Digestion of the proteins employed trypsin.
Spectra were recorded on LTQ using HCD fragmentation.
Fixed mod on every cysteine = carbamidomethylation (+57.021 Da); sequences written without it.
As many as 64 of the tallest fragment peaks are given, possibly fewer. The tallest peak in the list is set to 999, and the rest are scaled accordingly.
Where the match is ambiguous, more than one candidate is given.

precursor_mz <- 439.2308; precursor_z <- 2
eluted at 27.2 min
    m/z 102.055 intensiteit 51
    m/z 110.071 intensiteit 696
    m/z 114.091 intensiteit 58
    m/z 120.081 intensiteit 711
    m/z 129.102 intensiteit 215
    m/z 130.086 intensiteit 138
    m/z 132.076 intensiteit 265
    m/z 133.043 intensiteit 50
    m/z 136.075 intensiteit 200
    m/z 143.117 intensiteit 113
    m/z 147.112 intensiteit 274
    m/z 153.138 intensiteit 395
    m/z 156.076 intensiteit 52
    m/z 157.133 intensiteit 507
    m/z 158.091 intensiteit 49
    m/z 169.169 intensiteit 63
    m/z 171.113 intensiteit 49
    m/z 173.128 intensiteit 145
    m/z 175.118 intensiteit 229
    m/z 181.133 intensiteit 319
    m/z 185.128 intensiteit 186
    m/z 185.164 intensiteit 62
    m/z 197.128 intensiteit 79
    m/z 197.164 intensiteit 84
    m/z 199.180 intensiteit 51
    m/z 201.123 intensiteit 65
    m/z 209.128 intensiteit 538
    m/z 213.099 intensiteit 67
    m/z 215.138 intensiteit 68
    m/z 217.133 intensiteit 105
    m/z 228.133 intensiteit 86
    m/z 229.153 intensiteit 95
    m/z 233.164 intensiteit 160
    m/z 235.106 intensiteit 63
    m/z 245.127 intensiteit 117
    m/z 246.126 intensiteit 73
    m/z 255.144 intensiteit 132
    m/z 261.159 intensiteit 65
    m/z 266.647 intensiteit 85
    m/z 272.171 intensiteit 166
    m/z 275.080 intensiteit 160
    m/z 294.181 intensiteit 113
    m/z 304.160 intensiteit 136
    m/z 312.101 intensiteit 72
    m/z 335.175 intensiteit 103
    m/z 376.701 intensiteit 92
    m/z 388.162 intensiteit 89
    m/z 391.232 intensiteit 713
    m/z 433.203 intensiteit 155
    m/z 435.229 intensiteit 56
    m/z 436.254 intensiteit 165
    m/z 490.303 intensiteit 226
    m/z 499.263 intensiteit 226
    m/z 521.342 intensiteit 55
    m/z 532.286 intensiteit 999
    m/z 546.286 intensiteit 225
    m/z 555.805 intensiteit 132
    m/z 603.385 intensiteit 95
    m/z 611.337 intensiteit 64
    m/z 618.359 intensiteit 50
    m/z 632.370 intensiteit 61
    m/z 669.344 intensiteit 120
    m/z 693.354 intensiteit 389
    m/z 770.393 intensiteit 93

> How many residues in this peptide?
Peptide length = 7 residues.

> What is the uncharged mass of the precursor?
Evaluating 2 × (m/z − 1.00728) gives 876.447 Da.

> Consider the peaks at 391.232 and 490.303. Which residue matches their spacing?
The spacing comes out at 99.071. That corresponds to valine (V), residue mass 99.068.

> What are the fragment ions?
[(147.11, "y1 +K"), (294.18, "y2 +F"), (391.23, "y3 +P"), (490.30, "y4 +V"), (603.39, "y5 +L"), (275.08, "b2 +NC"), (388.16, "b3 +L"), (129.10, "y1-H2O"), (130.09, "y1-NH3"), (120.08, "immonium F"), (133.04, "immonium C(cam)")]

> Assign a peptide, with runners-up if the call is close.
NCLVPFK
Confidence: 0.90
Lower-ranked matches: none

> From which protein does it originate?
UDP-glycosyltransferase 85A3 (UGT85A3, Q9LMF1), residues 99 to 105; it is shared, with other genes numbering 3.

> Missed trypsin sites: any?
No missed cleavages.

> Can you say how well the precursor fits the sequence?
The calculated value is m/z 439.2337, and the resulting error is -6.5 ppm.

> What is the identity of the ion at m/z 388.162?
The signal at m/z 388.162 is annotated b3: the first 3 residues (NCL), charge 1+.